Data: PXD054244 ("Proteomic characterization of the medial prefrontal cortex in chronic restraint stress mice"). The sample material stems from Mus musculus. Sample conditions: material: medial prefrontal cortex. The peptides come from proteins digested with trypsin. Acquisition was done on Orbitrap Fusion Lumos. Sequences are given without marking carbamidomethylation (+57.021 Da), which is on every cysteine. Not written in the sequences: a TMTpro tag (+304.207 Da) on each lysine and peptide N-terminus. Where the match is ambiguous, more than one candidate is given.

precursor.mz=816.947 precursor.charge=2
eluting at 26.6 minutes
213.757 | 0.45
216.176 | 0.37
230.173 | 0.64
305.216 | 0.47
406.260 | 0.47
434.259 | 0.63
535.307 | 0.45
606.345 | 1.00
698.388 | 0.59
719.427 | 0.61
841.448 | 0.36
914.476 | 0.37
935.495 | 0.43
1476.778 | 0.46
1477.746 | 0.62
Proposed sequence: ETAITDCSK (very strong)
Molecular formula: C56[13C]14H119N13[15N]4O24S | Monoisotopic mass: 1631.8686 Da | Bond coverage: 5 of 8 | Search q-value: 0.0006 | Source protein: Tetratricopeptide repeat protein 1 (Ttc1, Q91Z38) | Residues: 172-180 | Protein's organism: Mus musculus | Observed mass: 1631.879 Da
Ion assignments: 305.216 is intact tag; 406.260 is a1; 434.259 is b1; 535.307 is b2; 606.345 is b3; 698.388 is y3; 719.427 is b4; 935.495 is b6